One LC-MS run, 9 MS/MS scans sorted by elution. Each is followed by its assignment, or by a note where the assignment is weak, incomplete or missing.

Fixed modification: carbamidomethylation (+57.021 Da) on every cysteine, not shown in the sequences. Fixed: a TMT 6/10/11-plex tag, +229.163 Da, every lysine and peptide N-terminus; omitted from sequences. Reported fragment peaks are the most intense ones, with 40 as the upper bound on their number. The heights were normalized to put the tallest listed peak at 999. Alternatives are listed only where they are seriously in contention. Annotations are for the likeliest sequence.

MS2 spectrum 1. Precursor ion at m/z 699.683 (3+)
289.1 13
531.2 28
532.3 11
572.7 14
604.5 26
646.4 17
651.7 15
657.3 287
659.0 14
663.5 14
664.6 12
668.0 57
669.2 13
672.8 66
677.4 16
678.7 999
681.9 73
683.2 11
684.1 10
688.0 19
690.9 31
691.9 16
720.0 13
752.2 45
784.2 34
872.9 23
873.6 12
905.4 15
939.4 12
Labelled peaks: y(4) = 531.2, y(4) 13C = 532.3, b(6)²⁺ = 604.5, b(9)²⁺ = 784.2
Call: M[Oxidation]KSEEQPM[Oxidation]DLENR
Estimated confidence: fairly confident, 90%
Intensity explained: 5%
Neutral mass: 2096.027 Da
Stretches of unproven order: M1-Q6, P7-D9, L10-R13

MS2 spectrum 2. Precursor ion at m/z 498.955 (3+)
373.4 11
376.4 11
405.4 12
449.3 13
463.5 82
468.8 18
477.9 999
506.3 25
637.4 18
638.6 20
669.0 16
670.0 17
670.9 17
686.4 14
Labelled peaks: b(2) = 506.3
Call: FEM[Oxidation]RPNVK
Estimated confidence: fairly confident, 90%
Intensity explained: 2%
Neutral mass: 1493.843 Da
Stretches of unproven order: F1-E2, M3-K8

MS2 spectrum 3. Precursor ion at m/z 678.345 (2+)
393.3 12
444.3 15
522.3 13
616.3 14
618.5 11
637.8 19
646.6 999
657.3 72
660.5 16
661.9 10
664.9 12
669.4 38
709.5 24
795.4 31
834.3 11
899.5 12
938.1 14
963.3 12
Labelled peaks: p-H2O²⁺ = 669.4
Call: M[Oxidation]ISQEEFAR
Estimated confidence: fairly confident, 90%
Intensity explained: 3%
Neutral mass: 1354.675 Da
Stretches of unproven order: M1-R9

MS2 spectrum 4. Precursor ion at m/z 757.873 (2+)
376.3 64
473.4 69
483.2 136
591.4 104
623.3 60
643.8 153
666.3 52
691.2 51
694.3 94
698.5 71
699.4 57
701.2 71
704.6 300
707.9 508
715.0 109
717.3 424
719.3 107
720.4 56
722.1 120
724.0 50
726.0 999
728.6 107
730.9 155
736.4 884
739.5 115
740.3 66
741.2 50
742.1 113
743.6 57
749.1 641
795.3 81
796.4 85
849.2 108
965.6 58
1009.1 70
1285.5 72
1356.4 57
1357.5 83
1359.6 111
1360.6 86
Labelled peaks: y(1) = 376.3, y(3) = 623.3, b(3) = 666.3, p-H2O²⁺ = 749.1, y(5) = 849.2
Call: FECPECSK
Estimated confidence: fairly confident, 90%
Intensity explained: 14%
Neutral mass: 1513.731 Da
Stretches of unproven order: F1-C3, P4-E5, C6-S7

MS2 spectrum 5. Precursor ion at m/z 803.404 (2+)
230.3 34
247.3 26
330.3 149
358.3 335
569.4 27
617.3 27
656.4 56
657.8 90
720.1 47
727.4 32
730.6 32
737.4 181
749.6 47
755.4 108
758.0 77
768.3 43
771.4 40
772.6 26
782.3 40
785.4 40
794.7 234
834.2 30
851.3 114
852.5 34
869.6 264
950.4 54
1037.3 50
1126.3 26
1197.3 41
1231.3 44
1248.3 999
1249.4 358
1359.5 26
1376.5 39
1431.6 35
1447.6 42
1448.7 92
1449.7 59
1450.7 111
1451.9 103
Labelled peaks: a(1) = 330.3, b(1) = 358.3, b(3) = 569.4, b(4) = 656.4, a(5) = 727.4, y(6) or b(5)-H2O = 737.4, b(5) = 755.4, y(7)-NH3 = 834.2, y(7) = 851.3, b(6) = 869.6, y(8) = 950.4, y(9) = 1037.3, y(11) = 1248.3, y(11) 13C = 1249.4, b(11) = 1431.6
Call: QPNSVNPCAFSR
Estimated confidence: confident, 99%
Intensity explained: 66%
Neutral mass: 1604.793 Da
Stretches of unproven order: P2-N3, P7-S11

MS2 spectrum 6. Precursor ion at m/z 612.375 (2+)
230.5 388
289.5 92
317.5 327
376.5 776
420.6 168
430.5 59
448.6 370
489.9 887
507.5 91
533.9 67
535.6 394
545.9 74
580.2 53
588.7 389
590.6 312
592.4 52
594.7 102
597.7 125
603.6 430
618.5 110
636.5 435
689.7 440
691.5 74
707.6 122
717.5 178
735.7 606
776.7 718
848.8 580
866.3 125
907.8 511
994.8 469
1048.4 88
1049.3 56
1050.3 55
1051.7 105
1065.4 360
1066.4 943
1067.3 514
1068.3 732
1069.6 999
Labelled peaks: a(1) = 289.5, b(1) = 317.5, y(1) = 376.5, a(2) = 420.6, b(2)-H2O = 430.5, b(2) = 448.6, a(3) = 507.5, b(3) = 535.6, y(3) = 588.7, p-H2O²⁺ = 603.6, b(4)-H2O = 618.5, b(4) = 636.5, y(4) = 689.7, b(5)-H2O = 717.5, b(5) = 735.7, y(5) = 776.7, b(6) = 848.8, y(6) = 907.8
Call: SMSTVLK
Estimated confidence: leaning, 65%
Could also be: SMSTVIK (doubtful, 35%)
Neutral mass: 1222.735 Da

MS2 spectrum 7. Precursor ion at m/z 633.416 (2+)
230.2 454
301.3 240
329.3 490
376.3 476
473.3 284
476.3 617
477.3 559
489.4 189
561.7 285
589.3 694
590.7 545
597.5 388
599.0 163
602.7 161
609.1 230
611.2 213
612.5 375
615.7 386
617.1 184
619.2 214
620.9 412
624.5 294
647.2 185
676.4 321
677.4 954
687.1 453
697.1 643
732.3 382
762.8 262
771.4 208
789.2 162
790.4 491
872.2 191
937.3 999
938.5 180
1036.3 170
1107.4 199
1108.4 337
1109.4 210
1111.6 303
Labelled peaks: a(1) = 301.3, b(1) = 329.3, y(1) = 376.3, b(2) = 476.3, b(3) = 589.3, p-H2O²⁺ = 624.5, b(4) = 676.4, y(4) = 677.4, b(5)-H2O = 771.4, y(5) = 790.4, y(6) = 937.3
Call: VFISITK
Estimated confidence: confident, 99%
Intensity explained: 40%
Neutral mass: 1264.817 Da
Stretches of unproven order: I5-T6

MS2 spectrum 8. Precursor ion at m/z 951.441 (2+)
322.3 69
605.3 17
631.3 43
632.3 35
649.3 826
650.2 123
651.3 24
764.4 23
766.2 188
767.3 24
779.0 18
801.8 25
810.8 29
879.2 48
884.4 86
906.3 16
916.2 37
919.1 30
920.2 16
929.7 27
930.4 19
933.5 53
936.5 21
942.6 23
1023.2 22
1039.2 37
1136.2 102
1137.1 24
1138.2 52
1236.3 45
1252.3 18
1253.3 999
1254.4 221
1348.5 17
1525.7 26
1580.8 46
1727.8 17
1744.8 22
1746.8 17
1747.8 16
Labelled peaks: y(2) = 322.3, y(5)-H2O = 631.3, y(5) = 649.3, y(5) 13C = 650.2, y(6) = 764.4, b(4) = 766.2, b(4) 13C = 767.3, b(5) = 879.2, p-H2O²⁺ = 942.6, y(8) = 1023.2, b(6) = 1039.2, y(9) = 1136.2, y(9) 13C = 1137.1, b(7) = 1138.2, b(8)-NH3 = 1236.3, b(8) = 1253.3, b(8) 13C = 1254.4, y(12) = 1525.7
Call: FCNDLCVDPTEFR
Estimated confidence: confident, 99%
Intensity explained: 83%
Neutral mass: 1900.867 Da
Stretches of unproven order: C2-D4, P9-E11, F12-R13

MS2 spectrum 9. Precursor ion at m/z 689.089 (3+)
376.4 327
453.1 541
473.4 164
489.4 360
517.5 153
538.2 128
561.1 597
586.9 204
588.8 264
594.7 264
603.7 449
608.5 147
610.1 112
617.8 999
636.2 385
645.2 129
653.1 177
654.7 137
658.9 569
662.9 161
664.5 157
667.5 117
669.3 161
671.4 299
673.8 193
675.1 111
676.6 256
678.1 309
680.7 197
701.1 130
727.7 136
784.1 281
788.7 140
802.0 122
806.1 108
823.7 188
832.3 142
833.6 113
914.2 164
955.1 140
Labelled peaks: y(1) = 376.4, b(4)²⁺ = 453.1, y(6)²⁺ = 473.4, y(2) = 489.4, b(6)²⁺ = 561.1, b(7)-H2O²⁺ = 608.5, b(7)²⁺ = 617.8, y(4)-H2O = 667.5
Call: TKTDESLFPVLK
Estimated confidence: confident, 99%
Intensity explained: 33%
Neutral mass: 2064.245 Da
Stretches of unproven order: T1-D4, E5-S6, F8-V10

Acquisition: The sample is from Homo sapiens. Recorded for this sample: run type: fraction series; material: hiPSC-derived pancreatic endocrine cells and adult pancreatic islets (mixed in TMT pool); extract: basic pH reversed-phase peptide fraction. The proteins were cleaved with trypsin. Data were collected with CID fragmentation on Orbitrap Fusion. Fragment masses are of low resolution, good to about 0.5 m/z.